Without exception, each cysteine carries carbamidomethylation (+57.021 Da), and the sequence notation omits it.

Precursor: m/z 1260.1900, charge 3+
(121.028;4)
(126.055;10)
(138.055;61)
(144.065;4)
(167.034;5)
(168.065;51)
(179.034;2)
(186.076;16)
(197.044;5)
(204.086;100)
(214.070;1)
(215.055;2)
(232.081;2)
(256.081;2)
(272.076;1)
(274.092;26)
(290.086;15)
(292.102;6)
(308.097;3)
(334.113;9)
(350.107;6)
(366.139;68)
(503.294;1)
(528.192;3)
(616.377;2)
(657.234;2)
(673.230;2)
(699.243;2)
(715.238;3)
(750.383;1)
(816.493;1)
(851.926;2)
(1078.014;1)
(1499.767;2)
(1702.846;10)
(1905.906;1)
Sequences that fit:
1. CVYNFSILTVQR plus an N-glycan near 2279 Da; its composition is open: strong
Measured neutral mass: 3777.548 Da
Assigned peaks:
| m/z | ion |
|---|---|
| 204.086 | HexNAc oxonium |
| 366.139 | HexHexNAc oxonium |
| 138.055 | HexNAc fragment oxonium |
| 168.065 | HexNAc-2H2O oxonium |
| 274.092 | NeuAc-H2O oxonium |
| 186.076 | HexNAc-H2O oxonium |
| 1702.846 | Y1 |
| 292.102 | NeuAc oxonium |
| 144.065 | HexNAc fragment oxonium |
| 528.192 | Hex2HexNAc oxonium |
| 657.234 | HexHexNAcNeuAc oxonium |
| 851.926 | Y1(2+) |
| 1499.767 | Y0 |
| 616.377 | y5 |
| 816.493 | y7 |
| 750.383 | Y0(2+) |
| 503.294 | y4 |
| 1905.906 | Y2 |

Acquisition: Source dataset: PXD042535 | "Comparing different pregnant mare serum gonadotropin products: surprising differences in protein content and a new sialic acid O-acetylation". The sample was sourced from Equus caballus. The enzyme used for digestion was trypsin. Recorded on Q Exactive.